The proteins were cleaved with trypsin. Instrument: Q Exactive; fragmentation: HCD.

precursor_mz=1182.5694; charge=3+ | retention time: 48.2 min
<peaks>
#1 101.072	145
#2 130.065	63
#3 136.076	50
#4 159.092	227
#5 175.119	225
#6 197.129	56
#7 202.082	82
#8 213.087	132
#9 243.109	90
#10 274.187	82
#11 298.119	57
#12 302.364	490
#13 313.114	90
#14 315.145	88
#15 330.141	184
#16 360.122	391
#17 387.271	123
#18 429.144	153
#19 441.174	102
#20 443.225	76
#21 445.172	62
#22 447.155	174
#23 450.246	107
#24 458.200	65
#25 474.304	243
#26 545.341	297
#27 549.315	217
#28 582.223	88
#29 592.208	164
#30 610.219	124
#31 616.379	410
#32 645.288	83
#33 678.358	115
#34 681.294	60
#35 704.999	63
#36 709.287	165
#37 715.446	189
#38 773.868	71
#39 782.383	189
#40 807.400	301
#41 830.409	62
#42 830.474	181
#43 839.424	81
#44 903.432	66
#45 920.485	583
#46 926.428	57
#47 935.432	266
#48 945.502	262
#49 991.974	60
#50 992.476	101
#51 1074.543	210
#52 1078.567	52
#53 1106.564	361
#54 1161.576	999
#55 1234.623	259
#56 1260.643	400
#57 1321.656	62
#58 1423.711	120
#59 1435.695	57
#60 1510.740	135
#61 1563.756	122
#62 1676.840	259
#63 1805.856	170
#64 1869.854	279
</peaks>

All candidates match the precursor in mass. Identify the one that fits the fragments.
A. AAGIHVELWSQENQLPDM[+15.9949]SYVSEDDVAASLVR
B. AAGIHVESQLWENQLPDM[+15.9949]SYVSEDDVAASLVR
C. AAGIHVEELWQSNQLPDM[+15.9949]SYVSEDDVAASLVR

The peptide is AAGIHVEELWQSNQLPDM[+15.9949]SYVSEDDVAASLVR (C).

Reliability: 99%
Annotated peaks:
101.072: imm Q
136.076: imm Y
159.092: imm W
175.119: y1
202.082: internal-SN
213.087: internal-PD
243.109: internal-NQ
274.187: y2
315.145: internal-WQ
330.141: internal-QSN
360.122: internal-PDM[+15.9949]
387.271: y3
443.225: internal-SNQL
447.155: internal-PDM[+15.9949]S
450.246: b5
458.200: internal-QSNQ
474.304: y4
545.341: y5
549.315: b6
610.219: internal-PDM[+15.9949]SY
616.379: y6
678.358: b7
709.287: internal-PDM[+15.9949]SYV
715.446: y7
773.868: b14-NH3++
782.383: b14++
807.400: b8
830.409: b15-NH3++
830.474: y8
903.432: y17-CH4SO++
920.485: b9
926.428: y17-H2O++
935.432: y17++
945.502: y9
991.974: y18++
992.476: y18++ 13C
1074.543: y10
1078.567: a10
1106.564: b10
1161.576: y11
1234.623: b11
1260.643: y12
1321.656: b12
1423.711: y13
1435.695: b13
1510.740: y14
1563.756: b14
1676.840: b15
1805.856: y17-CH4SO
1869.854: y17